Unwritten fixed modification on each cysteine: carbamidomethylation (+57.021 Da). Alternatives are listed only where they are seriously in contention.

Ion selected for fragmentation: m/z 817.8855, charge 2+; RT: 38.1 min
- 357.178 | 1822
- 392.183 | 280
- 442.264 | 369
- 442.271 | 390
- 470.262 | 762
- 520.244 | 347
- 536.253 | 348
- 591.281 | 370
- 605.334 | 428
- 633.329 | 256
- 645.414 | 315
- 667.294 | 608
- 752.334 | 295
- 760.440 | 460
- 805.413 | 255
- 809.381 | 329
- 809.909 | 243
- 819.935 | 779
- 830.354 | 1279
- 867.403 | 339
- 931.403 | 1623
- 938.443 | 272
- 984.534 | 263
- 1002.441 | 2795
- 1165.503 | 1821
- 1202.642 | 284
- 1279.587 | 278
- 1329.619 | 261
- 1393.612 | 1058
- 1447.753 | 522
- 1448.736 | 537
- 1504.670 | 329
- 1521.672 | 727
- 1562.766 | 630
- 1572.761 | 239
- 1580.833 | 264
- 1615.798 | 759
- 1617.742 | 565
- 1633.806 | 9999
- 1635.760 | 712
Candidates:
- IQDLYATYMNM[Oxidation]QK (strong)
- IQDLYATYM[Oxidation]NMQK (very weak)
Modified residues: oxidation on M11
Monoisotopic mass: 1633.7480 Da
Share of listed intensity explained: 47%
Bond coverage: 9 of 12
Observed mass: 1633.756 Da
Peak assignments (first sequence):
mz,ion
1002.44,y8
357.18,b3
1165.50,y9
931.40,y7
830.35,y6
1393.61,y11
470.26,b4
1521.67,y12
667.29,y5
605.33,a5
442.26,a4
536.25,y4
520.24,QDLY internal
867.40,y7-64
752.33,y12-18^2
392.18,DLY internal
938.44,y8-64
1329.62,y11-64
633.33,b5
805.41,b7

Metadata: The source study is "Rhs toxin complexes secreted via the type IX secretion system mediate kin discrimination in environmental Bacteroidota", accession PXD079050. The sample under study is from Chryseobacterium nematophagum. Sample details: material: culture supernatant (secreted proteins); time: overnight culture; extract: TCA precipitation. The peptides come from proteins digested with trypsin. Spectrometer: timsTOF HT.